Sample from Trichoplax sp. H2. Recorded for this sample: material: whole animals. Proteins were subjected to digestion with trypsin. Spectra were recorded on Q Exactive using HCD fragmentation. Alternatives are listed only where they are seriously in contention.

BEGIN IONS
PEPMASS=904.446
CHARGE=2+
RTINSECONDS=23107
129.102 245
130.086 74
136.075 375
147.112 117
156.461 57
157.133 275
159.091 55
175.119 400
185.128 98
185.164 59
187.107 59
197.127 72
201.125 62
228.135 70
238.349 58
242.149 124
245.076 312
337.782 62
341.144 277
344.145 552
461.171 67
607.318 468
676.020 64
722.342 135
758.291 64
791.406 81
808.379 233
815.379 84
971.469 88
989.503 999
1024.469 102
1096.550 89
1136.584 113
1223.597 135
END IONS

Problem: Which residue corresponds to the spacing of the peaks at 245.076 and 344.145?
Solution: For a gap of 99.069, the match is valine (V), with residue mass 99.068.

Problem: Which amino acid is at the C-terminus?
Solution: It is arginine (R).

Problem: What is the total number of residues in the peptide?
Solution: Residues: 16.

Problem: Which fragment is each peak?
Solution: 175.119: y1; 242.149: int. LQ; 245.076: b2; 344.145: b3; 607.318: y5; 722.342: y6; 989.503: y9; 1223.597: y11

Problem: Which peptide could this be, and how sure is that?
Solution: EDVLQSFPGLN(deam)GLFDR (99%)